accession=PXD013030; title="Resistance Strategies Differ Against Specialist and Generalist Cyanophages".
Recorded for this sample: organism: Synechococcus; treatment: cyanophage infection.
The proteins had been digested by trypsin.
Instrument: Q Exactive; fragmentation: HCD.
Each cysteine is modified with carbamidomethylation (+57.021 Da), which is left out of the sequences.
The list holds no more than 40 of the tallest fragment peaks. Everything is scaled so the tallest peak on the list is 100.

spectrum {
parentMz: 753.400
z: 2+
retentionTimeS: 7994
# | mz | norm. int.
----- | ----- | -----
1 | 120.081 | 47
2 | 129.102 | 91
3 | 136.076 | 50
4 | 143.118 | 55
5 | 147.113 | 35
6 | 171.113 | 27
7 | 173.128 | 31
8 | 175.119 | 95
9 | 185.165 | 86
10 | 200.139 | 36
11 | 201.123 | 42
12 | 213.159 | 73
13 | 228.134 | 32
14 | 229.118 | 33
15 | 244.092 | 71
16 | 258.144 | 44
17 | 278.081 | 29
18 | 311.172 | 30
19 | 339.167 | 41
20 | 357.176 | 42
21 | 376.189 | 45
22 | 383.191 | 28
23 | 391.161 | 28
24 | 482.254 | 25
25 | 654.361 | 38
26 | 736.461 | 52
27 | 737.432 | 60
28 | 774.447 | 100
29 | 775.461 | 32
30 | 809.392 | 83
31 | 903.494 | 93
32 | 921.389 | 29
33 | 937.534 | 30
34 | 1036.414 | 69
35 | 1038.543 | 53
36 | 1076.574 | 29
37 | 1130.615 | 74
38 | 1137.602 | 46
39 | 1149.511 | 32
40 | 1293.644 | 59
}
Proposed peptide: VLM[+31.9898]GGLEGSAVTAIR (prob. 40%)
Peak assignments: y8 774.447, y1 175.119, y9 903.494, a2 185.165, y12 1130.615, b2 213.159, y13 1293.644, b3 376.189, internal SAV 258.144, internal GGLE 357.176, internal GGL 228.134, internal M[+31.9898]GG 278.081, internal LM[+31.9898]GG 391.161